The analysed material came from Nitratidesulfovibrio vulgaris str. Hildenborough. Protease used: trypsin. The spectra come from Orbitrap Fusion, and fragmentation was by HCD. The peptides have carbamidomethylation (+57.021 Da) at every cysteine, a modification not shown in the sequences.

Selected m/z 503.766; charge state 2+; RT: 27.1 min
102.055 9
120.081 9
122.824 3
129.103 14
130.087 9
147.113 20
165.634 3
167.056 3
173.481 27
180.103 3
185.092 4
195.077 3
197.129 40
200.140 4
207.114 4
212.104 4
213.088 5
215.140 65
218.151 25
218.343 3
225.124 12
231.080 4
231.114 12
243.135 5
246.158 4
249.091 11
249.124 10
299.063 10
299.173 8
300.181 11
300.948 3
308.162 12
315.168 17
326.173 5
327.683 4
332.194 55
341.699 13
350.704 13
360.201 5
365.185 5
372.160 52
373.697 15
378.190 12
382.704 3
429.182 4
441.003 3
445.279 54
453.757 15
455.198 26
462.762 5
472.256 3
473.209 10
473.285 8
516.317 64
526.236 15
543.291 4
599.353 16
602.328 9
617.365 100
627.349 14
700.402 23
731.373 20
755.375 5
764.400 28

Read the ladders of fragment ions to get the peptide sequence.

The precursor at m/z 503.766, charge 2+, has a neutral mass of 1005.517 Da.

y-ion series, C-terminus onward, starting at 19.018 (water plus a proton):
y1 147.113: +128.095 = K
y2 218.151: +71.038 = A
y3 332.194: +114.043 = N
y4 445.279: +113.085 = L/I
y5 516.317: +71.038 = A
y6 617.365: +101.048 = T
y7 764.400: +147.035 = M(+15.99)
Between the last y ion and the whole peptide (MH+): 242.12 = a gap consistent with E + L/I, or K + N

Combined: [242.12 Da]M(+15.99)TALNAK. These steps give only the mass of each gap. Read L as L or I.

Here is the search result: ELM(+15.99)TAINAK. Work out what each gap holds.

242.12: EL, 242.127 by calculation
The whole peptide comes to 1005.516 Da, against 1005.517 measured.

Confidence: high
Peak annotations: a1 = 102.055; y1-H2O = 129.103; y1-NH3 = 130.087; y1 = 147.113; y2-H2O = 200.140; a2 = 215.140; y2 = 218.151; b2-H2O = 225.124; M(+15.99)T-H2O internal = 231.080; b2 = 243.135; M(+15.99)T internal = 249.091; AIN internal = 299.173; y6-H2O^2 = 300.181; y3-NH3 = 315.168; b3-CH4SO = 326.173; y3 = 332.194; y7-CH4SO^2 = 350.704; b3-H2O = 372.160; y7-H2O^2 = 373.697; y7^2 = 382.704; y4 = 445.279; b4-H2O = 473.209; y5 = 516.317; y6-H2O = 599.353; y6 = 617.365; y7-CH4SO = 700.402; y7 = 764.400